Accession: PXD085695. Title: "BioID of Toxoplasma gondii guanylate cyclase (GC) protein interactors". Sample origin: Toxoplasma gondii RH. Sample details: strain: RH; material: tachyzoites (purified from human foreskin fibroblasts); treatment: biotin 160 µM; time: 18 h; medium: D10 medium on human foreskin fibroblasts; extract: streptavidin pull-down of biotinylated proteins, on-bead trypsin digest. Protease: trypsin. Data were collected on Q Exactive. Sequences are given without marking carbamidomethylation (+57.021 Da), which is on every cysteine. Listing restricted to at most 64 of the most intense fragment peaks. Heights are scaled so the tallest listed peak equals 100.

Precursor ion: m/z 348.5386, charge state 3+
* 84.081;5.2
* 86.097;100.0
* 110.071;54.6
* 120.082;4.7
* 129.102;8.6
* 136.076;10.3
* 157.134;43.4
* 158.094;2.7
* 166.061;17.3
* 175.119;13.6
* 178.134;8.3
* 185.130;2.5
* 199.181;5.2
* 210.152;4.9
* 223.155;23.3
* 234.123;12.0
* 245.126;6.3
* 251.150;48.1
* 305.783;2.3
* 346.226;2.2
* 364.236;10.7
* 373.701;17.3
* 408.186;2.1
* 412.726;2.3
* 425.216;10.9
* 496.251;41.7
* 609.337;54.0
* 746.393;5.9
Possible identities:
#1 ALLHLAYSR	99%
PTMs: none; Molecular formula: C48H78N14O12; Calculated monoisotopic mass: 1042.5924 Da; Precursor error: +1.5 ppm; Matched intensity: 86%; Bond coverage: 6 of 8; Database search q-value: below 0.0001; Order not fixed by the main ion series: A1-L2, Y7-S8
Explained peaks:
86.097  Imm-L/I
110.071  Imm-H
609.337  y5
251.150  int LH
157.134  a2
496.251  y4
223.155  int LH-CO
373.701  y6++
175.119  y1
425.216  y3
364.236  int LLH
136.076  Imm-Y
245.126  y2-NH3
746.393  y6
158.094  y1-NH3
185.130  b2
408.186  y3-NH3